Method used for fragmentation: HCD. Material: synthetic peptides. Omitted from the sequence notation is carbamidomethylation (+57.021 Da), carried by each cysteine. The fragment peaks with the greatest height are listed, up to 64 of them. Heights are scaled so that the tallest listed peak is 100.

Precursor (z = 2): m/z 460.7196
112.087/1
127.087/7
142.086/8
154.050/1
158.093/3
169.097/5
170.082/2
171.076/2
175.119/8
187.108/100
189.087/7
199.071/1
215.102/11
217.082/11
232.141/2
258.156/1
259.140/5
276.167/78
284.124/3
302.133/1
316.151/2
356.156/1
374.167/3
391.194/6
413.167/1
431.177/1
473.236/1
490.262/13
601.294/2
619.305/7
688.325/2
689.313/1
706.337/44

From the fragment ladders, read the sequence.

The precursor's neutral mass is 919.425 Da, given m/z 460.7196 and charge 2+.

y ions: C-terminus first, starting mass water plus a proton (19.018):
y1 175.119: +156.101 = R
y2 276.167: +101.048 = T
y3 391.194: +115.027 = D
y4 490.262: +99.068 = V
y5 619.305: +129.043 = E
y6 706.337: +87.032 = S
Step from the final y ion to the whole peptide (MH+): 214.09 = perhaps D + V (order unknown)

Stepping through the b ions from the N-terminus, beginning from a proton (1.007):
b2 215.102: +214.095 = perhaps D + V (order unknown)
b3 302.133: +87.031 = S
b4 431.177: +129.044 = E

Partial sequence: [214.095 Da]SEVDTR.

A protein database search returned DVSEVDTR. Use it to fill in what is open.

214.095: DV, 214.095 by calculation
Calculated mass 919.425 Da; observed 919.425 Da.

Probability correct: 99%
Peaks accounted for: [(187.108, "a(2)"), (276.167, "y(2)"), (706.337, "y(6)"), (490.262, "y(4)"), (215.102, "b(2)"), (217.082, "internal SE"), (175.119, "y(1)"), (189.087, "internal SE-CO"), (619.305, "y(5)"), (391.194, "y(3)"), (259.140, "y(2)-NH3"), (374.167, "y(3)-NH3"), (158.093, "y(1)-NH3"), (284.124, "b(3)-H2O"), (688.325, "y(6)-H2O"), (601.294, "y(5)-H2O"), (316.151, "internal VSE"), (473.236, "y(4)-NH3"), (431.177, "b(4)"), (689.313, "y(6)-NH3"), (199.071, "internal SE-H2O"), (258.156, "y(2)-H2O"), (413.167, "b(4)-H2O"), (302.133, "b(3)"), (112.087, "Imm-R-NH3")]